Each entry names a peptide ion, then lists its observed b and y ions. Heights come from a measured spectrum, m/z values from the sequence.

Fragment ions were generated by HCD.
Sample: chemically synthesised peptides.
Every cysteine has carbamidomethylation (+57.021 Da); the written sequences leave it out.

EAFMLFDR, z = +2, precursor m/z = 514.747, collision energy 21
175.12=6 y1
201.09=25 b2
290.15=21 y2
341.17=10 y5(2+)
348.16=16 b3
414.71=32 y6(2+)
437.21=98 y3
479.20=4 b4
550.30=100 y4
592.28=4 b5
681.34=48 y5
828.41=39 y6
899.44=2 y7

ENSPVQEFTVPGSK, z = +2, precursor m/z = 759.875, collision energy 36
147.11=6 y1
234.14=7 y2
244.09=7 b2
291.17=8 y3
331.12=3 b3
388.22=100 y4
487.29=6 y5
588.34=3 y6
594.82=1 y11(2+)
735.40=8 y7
864.45=8 y8
992.50=9 y9
1091.57=3 y10
1188.63=1 y11

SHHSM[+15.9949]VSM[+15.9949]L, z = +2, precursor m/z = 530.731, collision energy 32
132.10=18 y1
225.10=100 b2
279.14=68 y2
298.62=38 b5(2+)
348.15=42 b6(2+)
362.16=33 b3
366.17=26 y3
391.67=64 b7(2+)
449.19=20 b4
465.18=37 b8(2+)
596.22=73 b5
695.29=75 b6
782.33=40 b7
836.36=6 y7
929.36=17 b8

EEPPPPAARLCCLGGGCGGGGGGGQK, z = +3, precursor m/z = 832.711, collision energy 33
147.11=7 y1
195.11=16 y4(2+)
259.09=17 b2
275.17=2 y2
332.19=3 y3
356.15=2 b3
389.21=5 y4
446.24=5 y5
503.26=4 y6
560.28=5 y7
617.30=9 y8
674.32=14 y9
834.35=5 y10
889.90=3 y19(2+)
891.37=4 y11
925.41=8 y20(2+)
948.40=8 y12
973.94=58 y21(2+)
1005.42=13 y13
1022.47=100 y22(2+)
1070.99=38 y23(2+)
1119.52=10 y24(2+)

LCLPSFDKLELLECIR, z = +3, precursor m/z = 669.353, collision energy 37
175.12=16 y1
274.12=100 b2
288.20=5 y2
345.68=1 y5(2+)
387.21=6 b3
577.28=29 y4
587.34=7 y9(2+)
602.31=1 b10(2+)
644.85=3 y10(2+)
690.36=37 y5
718.38=6 y11(2+)
761.90=7 y12(2+)
803.44=40 y6
810.43=26 y13(2+)
866.97=5 y14(2+)
916.47=2 b15(2+)
932.49=58 y7
946.98=1 y15(2+)
961.48=1 b8
1045.57=48 y8
1173.67=16 y9
1203.61=1 b10
1288.69=13 y10
1435.76=5 y11
1522.79=7 y12
1619.85=3 y13

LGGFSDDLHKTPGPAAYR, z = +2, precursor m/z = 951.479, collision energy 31
175.12=10 y1
228.13=3 b3
605.84=3 y11(2+)
634.33=3 y6
663.35=9 y12(2+)
692.29=11 b7
720.87=3 y13(2+)
731.38=100 y7
764.38=4 y14(2+)
805.37=4 b8
832.43=63 y8
866.43=9 y16(2+)
894.94=4 y17(2+)
960.53=36 y9
1070.53=32 b10
1097.59=33 y10
1171.57=17 b11
1210.67=9 y11

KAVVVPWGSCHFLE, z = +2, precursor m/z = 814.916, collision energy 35
148.06=7 y1
200.14=17 b2
299.21=56 b3
398.28=100 b4
497.34=64 b5
545.27=24 y4
566.75=4 y9(2+)
611.31=11 b11(2+)
616.28=2 y10(2+)
684.85=7 b12(2+)
705.30=7 y5
780.48=3 b7
792.33=7 y6
849.36=26 y7
924.53=2 b9
1035.44=9 y8
1084.56=13 b10
1132.49=96 y9
1231.56=13 y10
1330.62=3 y11

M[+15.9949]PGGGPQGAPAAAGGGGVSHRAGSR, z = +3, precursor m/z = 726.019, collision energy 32
175.12=6 y1
245.10=12 b2
302.12=4 b3
416.16=6 b5
549.28=6 y12(2+)
584.80=5 y13(2+)
620.32=4 y14(2+)
698.29=5 b8
704.36=100 y16(2+)
739.88=19 y17(2+)
768.39=54 y18(2+)
832.42=8 y19(2+)
880.95=51 y20(2+)
893.92=14 b21(2+)
909.46=26 y21(2+)
929.44=6 b22(2+)
937.97=58 y22(2+)
966.48=34 y23(2+)
1001.47=4 b24(2+)
1015.01=10 y24(2+)

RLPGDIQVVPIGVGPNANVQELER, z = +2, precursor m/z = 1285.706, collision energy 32
175.12=21 y1
270.19=8 b2
304.16=1 y2
417.25=8 y3
424.27=2 b4
539.29=100 b5
546.29=2 y4
652.38=3 b6
674.35=1 y5
780.44=3 b7
796.92=1 y15(2+)
879.50=6 b8
887.46=1 y7
958.50=2 y8
978.57=23 b9
1151.11=1 y22(2+)
1169.59=3 y10
1188.71=5 b11
1226.61=4 y11
1245.73=2 b12
1325.68=1 y12
1344.80=6 b13
1382.70=4 y13
1401.82=2 b14
1592.84=12 y15
1612.92=1 b16
1683.95=1 b17
1691.91=2 y16
1790.98=2 y17
1919.03=1 y18

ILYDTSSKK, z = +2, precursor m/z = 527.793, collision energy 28
147.11=3 y1
227.18=26 b2
275.21=1 y2
362.24=1 y3
390.24=1 b3
414.71=11 y7(2+)
449.27=2 y4
471.25=12 y8(2+)
505.27=1 b4
550.32=10 y5
606.31=1 b5
665.35=17 y6
828.41=100 y7
941.49=22 y8

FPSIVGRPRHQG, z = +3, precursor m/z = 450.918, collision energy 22
204.10=1 y2
245.13=11 b2
332.16=1 b3
341.16=1 y3
404.22=3 y7(2+)
445.24=14 b4
453.75=9 y8(2+)
510.30=9 y9(2+)
544.31=1 b5
553.81=100 y10(2+)
574.33=1 b10(2+)
594.31=1 y5
602.34=84 y11(2+)

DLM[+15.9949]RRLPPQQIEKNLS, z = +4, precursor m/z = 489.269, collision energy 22
106.05=57 y1
219.13=8 y2
229.12=13 b2
300.17=7 b7(3+)
352.20=8 y6(2+)
375.21=23 b9(3+)
401.22=27 b6(2+)
416.23=17 y7(2+)
417.89=20 b10(3+)
449.75=13 b7(2+)
461.27=8 y4
541.30=6 b13(3+)
562.31=100 b9(2+)
579.31=21 b14(3+)
590.31=68 y5
617.01=34 b15(3+)
626.33=97 b10(2+)
682.88=8 b11(2+)
688.36=18 b5
703.40=38 y6
747.40=6 b12(2+)
811.45=14 b13(2+)
831.46=9 y7